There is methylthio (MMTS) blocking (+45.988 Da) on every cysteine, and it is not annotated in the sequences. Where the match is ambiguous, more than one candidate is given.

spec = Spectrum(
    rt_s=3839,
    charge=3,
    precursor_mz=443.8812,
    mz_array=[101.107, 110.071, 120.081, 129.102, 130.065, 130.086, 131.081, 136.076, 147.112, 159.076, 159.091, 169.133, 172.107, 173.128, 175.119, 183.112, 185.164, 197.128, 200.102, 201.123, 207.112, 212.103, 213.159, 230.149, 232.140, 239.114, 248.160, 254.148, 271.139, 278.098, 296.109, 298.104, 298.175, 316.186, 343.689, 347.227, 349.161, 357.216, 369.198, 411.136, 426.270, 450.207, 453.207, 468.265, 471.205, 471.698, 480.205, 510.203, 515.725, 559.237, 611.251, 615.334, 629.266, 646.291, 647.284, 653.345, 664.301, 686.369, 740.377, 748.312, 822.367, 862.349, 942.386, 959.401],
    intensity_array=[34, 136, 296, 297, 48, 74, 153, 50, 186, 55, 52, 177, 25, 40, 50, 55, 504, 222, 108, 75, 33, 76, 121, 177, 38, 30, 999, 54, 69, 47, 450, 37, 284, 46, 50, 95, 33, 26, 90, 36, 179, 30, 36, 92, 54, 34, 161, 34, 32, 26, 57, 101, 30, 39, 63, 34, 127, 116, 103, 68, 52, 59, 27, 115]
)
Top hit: VLSAPNHTVDCK, 99%
Precursor error: +0.1 ppm
Matched intensity: 39%
Bonds covered: 10 of 11
Organism: Saccharomyces cerevisiae
Precursor neutral mass: 1328.622 Da
Assignments:
y1: 147.112
y2: 296.109
y3: 411.136
y4: 510.203
y5: 611.251
y6: 748.312
y7: 862.349
y8: 959.401
y8²⁺: 480.205
y9²⁺: 515.725
y10²⁺: 559.237
b2: 213.159
y1-H2O: 129.102
y1-NH3: 130.086
y2-H2O: 278.098
y8-NH3: 942.386
y8-H2O²⁺: 471.205
y8-NH3²⁺: 471.698
a2: 185.164
internal PNH: 349.161
internal PNHT: 450.207
internal HTVD: 453.207
internal PNHTVD: 664.301
imm. K: 101.107
imm. H: 110.071

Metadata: The biological source of the sample is Saccharomyces cerevisiae. The sample: material: whole cell lysate, affinity pulldown eluate; medium: YPD; time: mid-exponential phase. The digestion used trypsin. The instrument was Q Exactive.